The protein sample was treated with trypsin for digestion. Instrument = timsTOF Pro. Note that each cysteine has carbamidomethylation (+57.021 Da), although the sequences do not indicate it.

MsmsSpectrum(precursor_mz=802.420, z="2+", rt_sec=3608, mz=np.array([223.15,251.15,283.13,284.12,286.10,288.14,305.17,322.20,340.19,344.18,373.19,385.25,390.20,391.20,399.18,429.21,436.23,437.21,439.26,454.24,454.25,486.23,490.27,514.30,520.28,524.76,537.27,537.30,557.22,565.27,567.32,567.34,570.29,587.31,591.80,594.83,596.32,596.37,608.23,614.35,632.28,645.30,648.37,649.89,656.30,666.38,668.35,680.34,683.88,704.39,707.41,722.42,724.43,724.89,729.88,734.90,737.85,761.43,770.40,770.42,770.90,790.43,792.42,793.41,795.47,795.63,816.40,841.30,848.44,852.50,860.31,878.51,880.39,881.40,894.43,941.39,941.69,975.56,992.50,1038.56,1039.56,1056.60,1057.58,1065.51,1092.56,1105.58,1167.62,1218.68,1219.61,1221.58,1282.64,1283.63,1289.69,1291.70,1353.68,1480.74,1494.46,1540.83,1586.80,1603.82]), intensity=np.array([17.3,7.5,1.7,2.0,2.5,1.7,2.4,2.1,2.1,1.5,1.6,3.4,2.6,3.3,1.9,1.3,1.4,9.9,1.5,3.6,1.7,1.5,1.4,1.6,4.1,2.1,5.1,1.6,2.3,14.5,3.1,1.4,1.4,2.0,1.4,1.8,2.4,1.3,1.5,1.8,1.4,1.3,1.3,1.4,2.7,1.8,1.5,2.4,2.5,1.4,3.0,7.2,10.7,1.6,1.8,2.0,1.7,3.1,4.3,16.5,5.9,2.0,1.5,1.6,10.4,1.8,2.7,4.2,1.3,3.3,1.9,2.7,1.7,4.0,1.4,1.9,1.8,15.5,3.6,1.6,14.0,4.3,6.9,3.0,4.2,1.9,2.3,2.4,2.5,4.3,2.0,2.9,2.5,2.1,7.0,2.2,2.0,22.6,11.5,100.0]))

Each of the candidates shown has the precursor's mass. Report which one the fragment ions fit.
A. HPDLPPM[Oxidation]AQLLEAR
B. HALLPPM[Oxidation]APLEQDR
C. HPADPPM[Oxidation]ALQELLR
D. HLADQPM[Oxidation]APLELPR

Final answer: D, HLADQPM[Oxidation]APLELPR. b and y ion matches: 0 for A, 2 for B, 0 for C and 13 for D.

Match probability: 99%
Explained peaks:
223.15 a2
251.15 b2
385.25 y3
429.21 internal M[Oxidation]APL
437.21 b4
514.30 y4
520.28 y9++
537.27 a5
565.27 b5
645.30 b6-NH3
668.35 y12-H2O++
707.41 y6-NH3
724.43 y6
724.89 y13-H2O++
770.42 parent-CH4SO++
793.41 parent-H2O++
795.47 y7
816.40 b8-CH4SO
880.39 b8
975.56 y9-CH4SO
1039.56 y9
1167.62 y10
1282.64 y11
1289.69 y12-CH4SO
1353.68 y12
1603.82 parent